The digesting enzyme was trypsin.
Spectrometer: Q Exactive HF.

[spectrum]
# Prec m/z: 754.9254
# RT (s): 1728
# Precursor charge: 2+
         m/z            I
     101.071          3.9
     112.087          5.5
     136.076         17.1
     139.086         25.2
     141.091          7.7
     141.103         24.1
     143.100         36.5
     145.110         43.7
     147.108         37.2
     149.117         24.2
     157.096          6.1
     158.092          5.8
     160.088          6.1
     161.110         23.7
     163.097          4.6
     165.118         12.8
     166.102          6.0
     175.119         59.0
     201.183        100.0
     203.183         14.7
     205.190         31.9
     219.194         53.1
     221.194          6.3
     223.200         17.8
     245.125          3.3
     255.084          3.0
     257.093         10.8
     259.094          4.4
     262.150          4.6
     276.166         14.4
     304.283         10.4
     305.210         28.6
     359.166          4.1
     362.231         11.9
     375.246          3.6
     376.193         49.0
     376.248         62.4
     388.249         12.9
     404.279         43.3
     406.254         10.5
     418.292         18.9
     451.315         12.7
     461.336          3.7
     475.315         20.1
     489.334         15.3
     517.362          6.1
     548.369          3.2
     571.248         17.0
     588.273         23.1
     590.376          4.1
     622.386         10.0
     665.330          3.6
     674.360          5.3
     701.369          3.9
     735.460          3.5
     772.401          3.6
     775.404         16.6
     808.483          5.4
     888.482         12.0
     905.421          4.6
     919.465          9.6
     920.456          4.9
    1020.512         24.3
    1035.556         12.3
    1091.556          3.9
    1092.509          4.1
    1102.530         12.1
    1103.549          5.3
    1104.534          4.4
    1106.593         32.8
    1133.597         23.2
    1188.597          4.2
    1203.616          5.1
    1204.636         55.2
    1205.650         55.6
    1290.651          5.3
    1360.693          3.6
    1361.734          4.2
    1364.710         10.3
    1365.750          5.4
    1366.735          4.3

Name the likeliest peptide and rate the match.
(+304.21)-ALTFALPDNSR (0.99)

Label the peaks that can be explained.
175.119 = y1 | 262.150 = y2 | 376.193 = y3 | 588.273 = y5 | 772.401 = y7 | 919.465 = y8 | 1020.512 = y9 | 1133.597 = y10 | 376.248 = b1 | 489.334 = b2 | 590.376 = b3 | 808.483 = b5 | 158.092 = y1-NH3 | 245.125 = y2-NH3 | 359.166 = y3-NH3 | 571.248 = y5-NH3 | 461.336 = a2 | 112.087 = immonium R-NH3
Another precursor seems to contribute: (+304.21)-VAFITGGGTGLGR/2 at m/z 755.44, with 475.315 = b2 | 622.386 = b3 | 674.360 = y8 | 775.404 = y9 | 1035.556 = y11 | 1106.593 = y12